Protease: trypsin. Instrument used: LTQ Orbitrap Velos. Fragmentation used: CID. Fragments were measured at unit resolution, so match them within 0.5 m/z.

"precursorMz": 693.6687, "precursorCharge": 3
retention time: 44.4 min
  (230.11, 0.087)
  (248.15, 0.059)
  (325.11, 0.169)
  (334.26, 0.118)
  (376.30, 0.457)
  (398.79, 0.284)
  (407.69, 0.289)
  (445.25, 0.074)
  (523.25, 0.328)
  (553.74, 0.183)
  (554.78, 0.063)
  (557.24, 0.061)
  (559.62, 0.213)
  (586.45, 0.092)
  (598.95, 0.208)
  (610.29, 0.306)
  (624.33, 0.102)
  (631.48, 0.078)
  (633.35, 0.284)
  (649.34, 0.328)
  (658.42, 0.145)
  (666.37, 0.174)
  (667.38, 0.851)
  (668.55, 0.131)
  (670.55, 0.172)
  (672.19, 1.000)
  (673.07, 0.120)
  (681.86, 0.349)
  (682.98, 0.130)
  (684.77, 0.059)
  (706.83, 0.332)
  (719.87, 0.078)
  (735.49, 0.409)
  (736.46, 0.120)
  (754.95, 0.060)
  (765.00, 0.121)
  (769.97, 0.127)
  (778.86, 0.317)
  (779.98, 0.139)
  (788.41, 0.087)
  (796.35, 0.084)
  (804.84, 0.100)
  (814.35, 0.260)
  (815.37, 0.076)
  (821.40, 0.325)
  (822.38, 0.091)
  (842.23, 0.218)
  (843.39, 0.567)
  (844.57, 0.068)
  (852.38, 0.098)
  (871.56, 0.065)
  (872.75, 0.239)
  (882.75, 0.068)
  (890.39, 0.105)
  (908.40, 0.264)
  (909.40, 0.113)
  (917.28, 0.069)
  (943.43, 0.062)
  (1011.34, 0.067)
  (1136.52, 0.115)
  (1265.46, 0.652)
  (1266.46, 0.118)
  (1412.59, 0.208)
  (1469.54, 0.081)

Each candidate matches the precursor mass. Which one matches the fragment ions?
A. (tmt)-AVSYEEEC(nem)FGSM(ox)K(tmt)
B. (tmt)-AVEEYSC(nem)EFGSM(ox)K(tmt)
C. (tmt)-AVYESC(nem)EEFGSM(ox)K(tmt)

Candidate B. Series b and y, matched ions: 14 for A, 17 for B and 13 for C.

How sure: 99%
Matched peaks: 334.26 = y4(2+), 376.30 = y1, 407.69 = y5(2+), 523.25 = y2, 559.62 = b7-H2O(2+), 586.45 = y7(2+), 610.29 = y3, 624.33 = b8-H2O(2+), 633.35 = b8(2+), 649.34 = y4-H2O, 658.42 = b4, 667.38 = y4, 668.55 = y4 13C, 706.83 = b9(2+), 735.49 = b10(2+), 769.97 = b11-H2O(2+), 778.86 = b11(2+), 796.35 = y5-H2O, 814.35 = y5, 815.37 = y5 13C, 821.40 = b5, 822.38 = b5 13C, 843.39 = b12-H2O(2+), 852.38 = b12(2+), 890.39 = b6-H2O or y12(2+), 908.40 = b6, 909.40 = b6 13C, 943.43 = y6, 1136.52 = b7, 1265.46 = b8, 1266.46 = b8 13C, 1412.59 = b9, 1469.54 = b10